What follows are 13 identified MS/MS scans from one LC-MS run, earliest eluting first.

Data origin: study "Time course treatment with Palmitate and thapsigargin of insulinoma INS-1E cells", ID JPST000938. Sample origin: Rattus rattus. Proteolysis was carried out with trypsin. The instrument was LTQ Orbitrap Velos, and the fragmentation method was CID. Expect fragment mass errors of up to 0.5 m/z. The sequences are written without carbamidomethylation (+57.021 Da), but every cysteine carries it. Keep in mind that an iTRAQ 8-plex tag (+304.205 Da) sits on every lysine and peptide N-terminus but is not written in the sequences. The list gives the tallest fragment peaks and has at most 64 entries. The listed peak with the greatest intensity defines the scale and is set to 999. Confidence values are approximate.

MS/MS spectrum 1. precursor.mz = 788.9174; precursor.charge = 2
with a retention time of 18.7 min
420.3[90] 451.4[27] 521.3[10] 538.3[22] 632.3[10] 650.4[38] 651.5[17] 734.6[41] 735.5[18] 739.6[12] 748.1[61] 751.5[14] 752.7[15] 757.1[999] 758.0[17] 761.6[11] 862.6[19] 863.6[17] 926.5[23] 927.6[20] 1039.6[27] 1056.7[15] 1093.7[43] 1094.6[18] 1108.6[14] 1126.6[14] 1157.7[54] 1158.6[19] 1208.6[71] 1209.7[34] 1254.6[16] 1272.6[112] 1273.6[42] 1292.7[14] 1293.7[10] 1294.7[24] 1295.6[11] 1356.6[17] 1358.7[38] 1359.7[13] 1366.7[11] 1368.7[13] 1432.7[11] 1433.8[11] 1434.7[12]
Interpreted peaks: y1 (451.4) | y2 (538.3) | y7 (1157.7) | b1 (420.3) | b3 (650.4) | b5 (926.5) | b7 (1126.6) | y7 isotope (1158.6)
Ranking:
* DTEEM[+15.9949]LSK: 90%
Mods: oxidation on M5 | Monoisotopic mass: 1575.8275 Da | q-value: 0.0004

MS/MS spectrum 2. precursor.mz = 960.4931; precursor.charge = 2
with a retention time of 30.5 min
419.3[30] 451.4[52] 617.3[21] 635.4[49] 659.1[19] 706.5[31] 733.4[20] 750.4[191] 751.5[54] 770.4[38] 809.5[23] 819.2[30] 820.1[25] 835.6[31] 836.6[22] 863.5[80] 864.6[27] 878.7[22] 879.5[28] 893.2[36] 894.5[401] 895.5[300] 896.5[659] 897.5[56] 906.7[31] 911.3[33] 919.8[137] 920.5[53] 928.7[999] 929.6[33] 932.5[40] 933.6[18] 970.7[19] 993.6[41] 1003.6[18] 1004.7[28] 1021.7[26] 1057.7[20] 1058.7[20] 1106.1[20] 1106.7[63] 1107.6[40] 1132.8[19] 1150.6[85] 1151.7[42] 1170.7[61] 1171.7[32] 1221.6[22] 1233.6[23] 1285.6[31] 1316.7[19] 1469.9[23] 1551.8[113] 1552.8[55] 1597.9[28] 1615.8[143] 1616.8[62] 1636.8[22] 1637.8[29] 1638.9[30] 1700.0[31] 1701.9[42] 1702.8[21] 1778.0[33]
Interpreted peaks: y1 (451.4) | y4 (770.4) | y7 (1057.7) | y8 (1170.7) | b1 (419.3) | b3 (635.4) | b4 (750.4) | b5 (863.5) | b7 (1021.7) | b8 (1150.6) | b11 (1469.9) | b3-H2O (617.3) | b4-NH3 (733.4) | b6-H2O (932.5) | b7-H2O (1003.6) | b7-NH3 (1004.7) | b9-H2O (1233.6) | a5 (835.6) | a7 (993.6) | b5 isotope (864.6) | b8 isotope (1151.7) | y8 isotope (1171.7)
Ranking:
* NSEDLSAETM[+15.9949]AK: 90%
Mods: oxidation on M10 | Monoisotopic mass: 1918.9767 Da | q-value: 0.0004

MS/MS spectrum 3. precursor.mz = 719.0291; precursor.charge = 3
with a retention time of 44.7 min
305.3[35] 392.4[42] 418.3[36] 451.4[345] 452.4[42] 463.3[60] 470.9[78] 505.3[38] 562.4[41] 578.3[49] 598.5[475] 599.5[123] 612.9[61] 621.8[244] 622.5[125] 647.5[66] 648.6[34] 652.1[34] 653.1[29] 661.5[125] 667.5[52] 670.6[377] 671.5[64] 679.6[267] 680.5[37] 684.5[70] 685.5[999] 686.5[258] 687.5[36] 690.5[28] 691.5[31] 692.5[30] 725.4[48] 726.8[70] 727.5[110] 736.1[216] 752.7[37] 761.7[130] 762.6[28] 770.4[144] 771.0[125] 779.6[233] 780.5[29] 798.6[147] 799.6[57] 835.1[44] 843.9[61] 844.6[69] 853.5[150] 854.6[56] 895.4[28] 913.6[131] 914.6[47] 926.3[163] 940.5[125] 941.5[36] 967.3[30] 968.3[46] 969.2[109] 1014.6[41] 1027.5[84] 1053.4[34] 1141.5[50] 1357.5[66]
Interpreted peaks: y1 (451.4) | y2 (598.5) | y3 (685.5) | y4 (798.6) | y5 (913.6) | y6 (1014.6) | y9++ (652.1) | b1 (392.4) | b2 (463.3) | b3 (578.3) | b4 (725.4) | b5 (853.5) | b6 (940.5) | b7 (1027.5) | b8 (1141.5) | b9++ (621.8) | b10 (1357.5) | b10++ (679.6) | b11++ (736.1) | b12++ (779.6) | y3-H2O (667.5) | b7-H2O++ (505.3) | b8-H2O++ (562.4) | b9-H2O++ (612.9) | b10-H2O++ (670.6) | b12-H2O++ (770.4) | y1 isotope (452.4) | y2 isotope (599.5) | y3 isotope (686.5) | y4 isotope (799.6) | b5 isotope (854.6) | y5 isotope (914.6) | b6 isotope (941.5)
Ranking:
* SADM[+15.9949]QSSNTDISFK: 99%
Mods: oxidation on M4 | Monoisotopic mass: 2154.0724 Da | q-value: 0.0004

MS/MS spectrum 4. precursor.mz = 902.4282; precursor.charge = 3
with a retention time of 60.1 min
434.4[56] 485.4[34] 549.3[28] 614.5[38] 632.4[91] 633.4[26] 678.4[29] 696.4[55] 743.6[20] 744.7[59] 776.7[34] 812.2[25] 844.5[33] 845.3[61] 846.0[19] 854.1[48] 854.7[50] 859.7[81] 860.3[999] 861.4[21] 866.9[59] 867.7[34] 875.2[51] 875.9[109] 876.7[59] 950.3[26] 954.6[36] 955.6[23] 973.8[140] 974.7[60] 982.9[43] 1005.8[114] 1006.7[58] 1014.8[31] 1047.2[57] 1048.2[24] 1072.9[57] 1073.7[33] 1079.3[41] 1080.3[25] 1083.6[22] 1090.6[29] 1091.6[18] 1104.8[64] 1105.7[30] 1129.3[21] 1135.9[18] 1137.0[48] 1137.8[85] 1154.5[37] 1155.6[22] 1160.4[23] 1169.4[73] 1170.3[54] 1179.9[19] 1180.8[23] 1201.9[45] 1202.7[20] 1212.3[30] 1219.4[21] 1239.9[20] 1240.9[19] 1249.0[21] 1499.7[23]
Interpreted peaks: y4 (549.3) | y8 (1083.6) | y9 (1154.5) | b1 (434.4) | b3 (696.4) | y17++ or b15-H2O++ (1005.8) | y9 isotope (1155.6)
Ranking:
* EM[+15.9949]DTARTPLSEAEFEEIM[+15.9949]NR: 90%
Mods: oxidation on M2 and oxidation on M18 | Monoisotopic mass: 2704.2627 Da | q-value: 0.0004

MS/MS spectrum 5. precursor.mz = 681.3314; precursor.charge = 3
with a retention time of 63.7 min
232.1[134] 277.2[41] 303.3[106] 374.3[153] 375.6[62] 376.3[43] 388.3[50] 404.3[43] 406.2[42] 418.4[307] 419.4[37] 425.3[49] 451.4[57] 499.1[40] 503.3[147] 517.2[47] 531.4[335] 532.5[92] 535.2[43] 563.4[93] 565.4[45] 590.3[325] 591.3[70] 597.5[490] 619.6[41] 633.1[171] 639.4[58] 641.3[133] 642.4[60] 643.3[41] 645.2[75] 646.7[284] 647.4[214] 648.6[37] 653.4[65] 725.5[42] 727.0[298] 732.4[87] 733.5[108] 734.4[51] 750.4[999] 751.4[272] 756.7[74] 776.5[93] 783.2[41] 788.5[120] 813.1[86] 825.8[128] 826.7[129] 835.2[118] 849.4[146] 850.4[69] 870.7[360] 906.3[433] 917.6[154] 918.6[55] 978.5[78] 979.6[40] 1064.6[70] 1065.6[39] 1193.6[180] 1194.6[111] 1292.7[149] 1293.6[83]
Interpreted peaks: y2 (232.1) | y3 (303.3) | y4 (374.3) | y5 (503.3) | y6 (590.3) | y7 (750.4) | y8 (849.4) | y8++ (425.3) | y9 (978.5) | y10++ (563.4) | y14++ (813.1) | b1 (418.4) | b2 (531.4) | b4 (788.5) | b5 (917.6) | b6 (1064.6) | b7 (1193.6) | b7++ (597.5) | b8 (1292.7) | b8++ (646.7) | b9++ (727.0) | b11++ (835.2) | b12++ (870.7) | b13++ (906.3) | y7-H2O (732.4) | b11-H2O++ (825.8) | b1 isotope (419.4) | b2 isotope (532.5) | y6 isotope (591.3) | y7 isotope (751.4) | y8 isotope (850.4) | b5 isotope (918.6) | y9 isotope (979.6) | b6 isotope (1065.6) | b7 isotope (1194.6) | b8 isotope (1293.6)
Ranking:
* IIQEEM[+15.9949]EVCSEAAGR: 99%
Mods: oxidation on M6 | Monoisotopic mass: 2040.9763 Da | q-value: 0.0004

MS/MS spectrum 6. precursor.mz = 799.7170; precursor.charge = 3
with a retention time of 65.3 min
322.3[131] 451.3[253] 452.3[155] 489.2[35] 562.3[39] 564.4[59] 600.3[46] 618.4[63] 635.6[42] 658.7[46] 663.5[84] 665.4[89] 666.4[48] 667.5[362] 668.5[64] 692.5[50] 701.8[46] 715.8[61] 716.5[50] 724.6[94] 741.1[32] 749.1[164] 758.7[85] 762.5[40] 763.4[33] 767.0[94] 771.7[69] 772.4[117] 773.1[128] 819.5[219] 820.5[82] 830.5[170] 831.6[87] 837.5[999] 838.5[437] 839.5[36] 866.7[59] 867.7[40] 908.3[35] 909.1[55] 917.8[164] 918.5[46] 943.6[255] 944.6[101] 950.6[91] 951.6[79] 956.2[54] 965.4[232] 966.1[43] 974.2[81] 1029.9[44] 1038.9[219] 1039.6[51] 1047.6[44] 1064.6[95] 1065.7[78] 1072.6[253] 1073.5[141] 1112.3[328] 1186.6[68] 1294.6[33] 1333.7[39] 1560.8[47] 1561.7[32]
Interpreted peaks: y2 (322.3) | y3 (451.3) | y4 (564.4) | y5 (665.4) | y7 (837.5) | y8 (950.6) | y9 (1064.6) | y11++ (663.5) | b4 (830.5) | b5 (943.6) | b6 (1072.6) | b7 (1186.6) | b8 (1333.7) | b9++ (724.6) | b10 (1560.8) | b13++ (917.8) | b14++ (974.2) | b15++ (1038.9) | b16++ (1112.3) | y6-H2O (762.5) | y7-H2O (819.5) | y9-NH3 (1047.6) | b8++ or b3 (667.5) | y5 isotope (666.4) | y7-H2O isotope (820.5) | b4 isotope (831.6) | y7 isotope (838.5) | b5 isotope (944.6) | y9 isotope (1065.7) | b6 isotope (1073.5) | b10 isotope (1561.7)
Ranking:
* M[+15.9949]SQYLENM[+15.9949]NIGDTIEFR: 99%
Mods: oxidation on M1 and oxidation on M8 | Monoisotopic mass: 2396.1295 Da | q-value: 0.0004

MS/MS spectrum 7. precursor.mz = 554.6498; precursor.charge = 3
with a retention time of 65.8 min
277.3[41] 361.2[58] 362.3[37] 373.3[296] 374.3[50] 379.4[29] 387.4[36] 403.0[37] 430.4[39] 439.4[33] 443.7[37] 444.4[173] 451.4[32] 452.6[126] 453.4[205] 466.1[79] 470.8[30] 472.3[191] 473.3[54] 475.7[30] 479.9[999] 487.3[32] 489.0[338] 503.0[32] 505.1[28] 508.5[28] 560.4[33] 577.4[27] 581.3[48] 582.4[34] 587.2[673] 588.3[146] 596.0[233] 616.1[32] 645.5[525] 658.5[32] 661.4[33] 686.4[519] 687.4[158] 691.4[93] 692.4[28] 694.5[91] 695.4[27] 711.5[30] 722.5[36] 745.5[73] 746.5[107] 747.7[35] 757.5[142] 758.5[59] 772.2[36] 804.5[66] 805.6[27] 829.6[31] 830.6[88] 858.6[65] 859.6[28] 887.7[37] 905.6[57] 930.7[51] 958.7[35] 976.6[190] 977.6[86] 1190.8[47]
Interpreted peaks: y3 (373.3) | y4 (472.3) | y5 (587.2) | y6 (686.4) | y7 (757.5) | y7++ (379.4) | y8 (858.6) | b4 (691.4) | b5 (804.5) | b6 (905.6) | b6++ (453.4) | b7 (976.6) | b7++ (489.0) | b9 (1190.8) | b9++ (596.0) | b10++ (645.5) | b2-H2O (487.3) | b6-H2O++ (444.4) | b7-H2O++ (479.9) | y3 isotope (374.3) | y4 isotope (473.3) | y5 isotope (588.3) | y6 isotope (687.4) | b4 isotope (692.4) | y7 isotope (758.5) | b5 isotope (805.6) | y8 isotope (859.6) | b7 isotope (977.6)
Ranking:
* SLADLTAVDVPTR: 99%
Mods: only the fixed ones | Monoisotopic mass: 1660.9303 Da | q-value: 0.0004

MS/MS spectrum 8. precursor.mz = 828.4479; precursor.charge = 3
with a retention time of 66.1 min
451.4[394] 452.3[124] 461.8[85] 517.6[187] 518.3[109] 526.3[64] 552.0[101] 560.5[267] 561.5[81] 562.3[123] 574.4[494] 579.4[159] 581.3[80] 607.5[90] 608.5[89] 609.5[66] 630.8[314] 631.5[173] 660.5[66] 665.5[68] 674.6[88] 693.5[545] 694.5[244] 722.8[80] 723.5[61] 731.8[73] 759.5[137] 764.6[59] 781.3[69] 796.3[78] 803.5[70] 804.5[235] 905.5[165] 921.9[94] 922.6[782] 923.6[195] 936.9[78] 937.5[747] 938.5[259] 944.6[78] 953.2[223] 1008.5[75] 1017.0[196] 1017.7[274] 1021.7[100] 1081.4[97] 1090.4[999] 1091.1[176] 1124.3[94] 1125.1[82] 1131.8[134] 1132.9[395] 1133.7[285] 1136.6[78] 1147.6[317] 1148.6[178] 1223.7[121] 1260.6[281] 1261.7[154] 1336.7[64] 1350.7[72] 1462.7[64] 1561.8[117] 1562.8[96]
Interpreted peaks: y1 (451.4) | y2 (579.4) | y3 (693.5) | y5 (922.6) | y5++ (461.8) | y6 (1021.7) | y7 (1136.6) | y8 (1223.7) | y9 (1336.7) | b2 (581.3) | b5 (937.5) | b7 (1147.6) | b7++ (574.4) | b8 (1260.6) | b8++ (630.8) | b9++ (674.6) | b10 (1462.7) | b10++ (731.8) | b11 (1561.8) | b11++ (781.3) | b14++ (953.2) | y2-NH3 (562.3) | y4-H2O (803.5) | y4-NH3 (804.5) | y5-NH3 (905.5) | b9-H2O++ (665.5) | b15++ or y15++ (1017.0) | y5 isotope (923.6) | b5 isotope (938.5) | b7 isotope (1148.6) | b8 isotope (1261.7) | b11 isotope (1562.8)
Ranking:
* M[+15.9949]ELENPILSDVTQNQK: 99%
Mods: oxidation on M1 | Monoisotopic mass: 2482.3199 Da | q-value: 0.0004

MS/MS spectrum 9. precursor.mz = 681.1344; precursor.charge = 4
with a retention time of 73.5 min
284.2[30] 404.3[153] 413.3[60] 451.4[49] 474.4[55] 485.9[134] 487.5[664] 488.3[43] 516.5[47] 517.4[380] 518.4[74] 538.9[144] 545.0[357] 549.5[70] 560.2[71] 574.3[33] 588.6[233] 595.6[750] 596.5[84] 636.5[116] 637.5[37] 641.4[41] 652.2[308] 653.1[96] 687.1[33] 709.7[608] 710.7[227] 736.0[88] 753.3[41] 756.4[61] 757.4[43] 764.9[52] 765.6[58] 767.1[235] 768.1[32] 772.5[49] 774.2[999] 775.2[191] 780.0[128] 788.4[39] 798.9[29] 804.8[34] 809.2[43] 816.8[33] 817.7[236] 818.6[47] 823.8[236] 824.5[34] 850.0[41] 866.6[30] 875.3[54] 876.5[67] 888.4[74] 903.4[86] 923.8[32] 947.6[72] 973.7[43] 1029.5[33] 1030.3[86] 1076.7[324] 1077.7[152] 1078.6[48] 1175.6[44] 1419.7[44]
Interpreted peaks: y6 (973.7) | y6++ (487.5) | y7++ (545.0) | y8++ (595.6) | y9++ (652.2) | y10++ (709.7) | y11++ (774.2) | y12++ (823.8) | y17+++ (736.0) | b1 (404.3) | b2 (517.4) | b6 (947.6) | b7 (1076.7) | b7++ (538.9) | b8 (1175.6) | b8++ (588.6) | b10 (1419.7) | b11++ (767.1) | b12++ (817.7) | a3 (636.5) | b2 isotope (518.4) | b7 isotope (1077.7)
Ranking:
* VIFPDAEVEDITDPGLKVR: 99%
Mods: only the fixed ones | Monoisotopic mass: 2720.5210 Da | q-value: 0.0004

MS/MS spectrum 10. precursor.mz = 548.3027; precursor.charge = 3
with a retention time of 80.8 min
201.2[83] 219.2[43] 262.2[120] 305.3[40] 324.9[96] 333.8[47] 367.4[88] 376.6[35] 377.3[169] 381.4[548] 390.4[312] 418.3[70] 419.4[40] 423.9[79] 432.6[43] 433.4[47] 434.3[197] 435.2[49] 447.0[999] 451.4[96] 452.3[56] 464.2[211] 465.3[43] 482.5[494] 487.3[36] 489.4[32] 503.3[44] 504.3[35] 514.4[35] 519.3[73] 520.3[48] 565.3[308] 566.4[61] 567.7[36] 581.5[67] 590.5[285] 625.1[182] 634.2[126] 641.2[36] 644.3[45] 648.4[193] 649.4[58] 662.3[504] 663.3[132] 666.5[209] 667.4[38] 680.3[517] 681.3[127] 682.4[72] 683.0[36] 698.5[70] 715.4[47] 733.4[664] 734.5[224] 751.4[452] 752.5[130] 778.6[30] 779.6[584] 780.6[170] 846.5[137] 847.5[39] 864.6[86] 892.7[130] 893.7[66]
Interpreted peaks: y2 (262.2) | y3 (377.3) | y4 (464.2) | y5 (565.3) | y6 (680.3) | y7 (751.4) | y8++ (432.6) | y9++ (489.4) | b3 (666.5) | b4 (779.6) | b4++ (390.4) | b5 (892.7) | b5++ (447.0) | b6++ (482.5) | b8++ (590.5) | b9++ (634.2) | y7-H2O++ (367.4) | y8-H2O (846.5) | b3-H2O (648.4) | b9-H2O++ (625.1) | a5 or y8 (864.6) | y4 isotope (465.3) | y5 isotope (566.4) | b3-H2O isotope (649.4) | b3 isotope (667.4) | y6 isotope (681.3) | y7 isotope (752.5) | b4 isotope (780.6) | y8-H2O isotope (847.5) | b5 isotope (893.7)
Ranking:
* FITLLADTSDSR: 99%
Mods: only the fixed ones | Monoisotopic mass: 1641.8881 Da | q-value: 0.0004

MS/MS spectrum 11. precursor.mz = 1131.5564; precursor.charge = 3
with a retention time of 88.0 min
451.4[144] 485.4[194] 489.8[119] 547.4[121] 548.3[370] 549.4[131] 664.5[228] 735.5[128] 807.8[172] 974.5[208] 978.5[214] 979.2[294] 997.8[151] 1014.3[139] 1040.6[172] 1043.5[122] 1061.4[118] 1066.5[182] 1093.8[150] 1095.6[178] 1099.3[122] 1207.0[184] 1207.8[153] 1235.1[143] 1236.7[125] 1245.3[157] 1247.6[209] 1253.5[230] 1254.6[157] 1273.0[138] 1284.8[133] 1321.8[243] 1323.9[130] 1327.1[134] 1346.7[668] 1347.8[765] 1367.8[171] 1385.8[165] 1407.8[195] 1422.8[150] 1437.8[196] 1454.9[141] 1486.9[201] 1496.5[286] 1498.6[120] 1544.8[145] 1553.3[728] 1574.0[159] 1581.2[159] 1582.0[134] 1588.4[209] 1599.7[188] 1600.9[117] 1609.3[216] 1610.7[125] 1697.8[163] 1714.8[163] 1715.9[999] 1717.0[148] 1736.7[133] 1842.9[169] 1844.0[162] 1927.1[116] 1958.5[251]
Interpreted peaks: y7 (735.5) | y11 (1253.5) | y13 (1437.8) | b8 (1247.6) | b9 (1346.7) | b13 (1714.8) | b14 (1842.9) | b16++ (1014.3) | b20++ (1273.0) | b23++ (1422.8) | b24++ (1496.5) | b25++ (1553.3) | b26++ (1581.2) | a11 (1544.8) | b15++ or y9-H2O (978.5) | y11 isotope (1254.6) | b14 isotope (1844.0)
Ranking:
* GFAFVEYEVPEAAQLALEQM[+15.9949]NSVM[+15.9949]LGGR: 90%
Mods: oxidation on M20 and oxidation on M24 | Monoisotopic mass: 3391.6735 Da | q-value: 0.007

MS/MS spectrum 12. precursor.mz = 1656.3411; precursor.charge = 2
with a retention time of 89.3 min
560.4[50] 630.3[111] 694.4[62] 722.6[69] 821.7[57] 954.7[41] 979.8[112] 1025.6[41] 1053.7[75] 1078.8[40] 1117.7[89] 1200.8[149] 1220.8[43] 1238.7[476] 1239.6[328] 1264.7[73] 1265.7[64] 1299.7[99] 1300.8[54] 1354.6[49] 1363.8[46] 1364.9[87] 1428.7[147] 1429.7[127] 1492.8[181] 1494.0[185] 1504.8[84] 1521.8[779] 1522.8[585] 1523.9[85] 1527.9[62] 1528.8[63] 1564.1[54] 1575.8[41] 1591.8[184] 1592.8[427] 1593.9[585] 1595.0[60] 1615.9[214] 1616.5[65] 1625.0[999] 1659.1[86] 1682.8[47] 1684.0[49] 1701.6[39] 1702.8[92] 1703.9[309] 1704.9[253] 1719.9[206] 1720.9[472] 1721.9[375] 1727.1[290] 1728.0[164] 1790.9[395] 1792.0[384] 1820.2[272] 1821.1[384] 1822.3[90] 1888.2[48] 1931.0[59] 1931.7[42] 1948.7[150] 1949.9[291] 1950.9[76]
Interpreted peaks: y6 (722.6) | y9 (979.8) | y10 (1078.8) | y11 (1238.7) | y14 (1521.8) | y15 (1592.8) | y16 (1720.9) | y17 (1820.2) | b3 (694.4) | b6 (1117.7) | b7 (1264.7) | b8 (1363.8) | b9 (1492.8) | b10 (1591.8) | b11 (1719.9) | b12 (1790.9) | y14-NH3 (1504.8) | y15-NH3 (1575.8) | y16-NH3 (1703.9) | b11-NH3 or y16-H2O (1702.8) | y11 isotope (1239.6) | b7 isotope (1265.7) | b9 isotope (1494.0) | y14 isotope (1522.8) | y16-NH3 isotope (1704.9) | y16 isotope (1721.9) | b12 isotope (1792.0)
Ranking:
* LM[+15.9949]EPYYFVEVQAPADCVSAVYTVLAR: 90%
Mods: oxidation on M2 | Monoisotopic mass: 3310.6561 Da | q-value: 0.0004

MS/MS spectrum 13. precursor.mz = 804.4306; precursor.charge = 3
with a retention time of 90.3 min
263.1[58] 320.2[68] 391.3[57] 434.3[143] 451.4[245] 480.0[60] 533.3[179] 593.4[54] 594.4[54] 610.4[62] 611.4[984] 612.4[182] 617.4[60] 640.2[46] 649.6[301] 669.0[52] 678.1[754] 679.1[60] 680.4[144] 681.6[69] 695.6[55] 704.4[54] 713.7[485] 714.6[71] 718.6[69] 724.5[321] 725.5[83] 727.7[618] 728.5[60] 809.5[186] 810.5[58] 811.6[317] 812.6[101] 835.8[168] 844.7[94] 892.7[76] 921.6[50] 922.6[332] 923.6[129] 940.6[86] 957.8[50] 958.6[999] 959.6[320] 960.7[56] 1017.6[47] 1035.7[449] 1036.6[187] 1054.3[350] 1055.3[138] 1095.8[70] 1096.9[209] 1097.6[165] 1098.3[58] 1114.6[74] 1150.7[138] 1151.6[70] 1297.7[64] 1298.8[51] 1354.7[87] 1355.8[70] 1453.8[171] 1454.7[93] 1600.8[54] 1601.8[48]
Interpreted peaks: y1 (451.4) | y2 (611.4) | y3 (724.5) | y4 (811.6) | y5 (958.6) | y5++ (480.0) | y7 (1114.6) | b1 (434.3) | b2 (533.3) | b4 (809.5) | b5 (922.6) | b6 (1035.7) | b7 (1150.7) | b8 (1297.7) | b8++ (649.6) | b9 (1354.7) | b9++ (678.1) | b10 (1453.8) | b10++ (727.7) | b11 (1600.8) | b12++ (844.7) | y2-H2O (593.4) | b6-H2O (1017.6) | b9-H2O++ (669.0) | b10-H2O++ (718.6) | b12-H2O++ (835.8) | y2 isotope (612.4) | y3 isotope (725.5) | b4 isotope (810.5) | y4 isotope (812.6) | b5 isotope (923.6) | y5 isotope (959.6) | b6 isotope (1036.6) | b7 isotope (1151.6) | b8 isotope (1298.8) | b9 isotope (1355.8) | b10 isotope (1454.7) | b11 isotope (1601.8)
Ranking:
* EVFELLDM[+15.9949]GVFSLCK: 99%
Mods: oxidation on M8 | Monoisotopic mass: 2410.2738 Da | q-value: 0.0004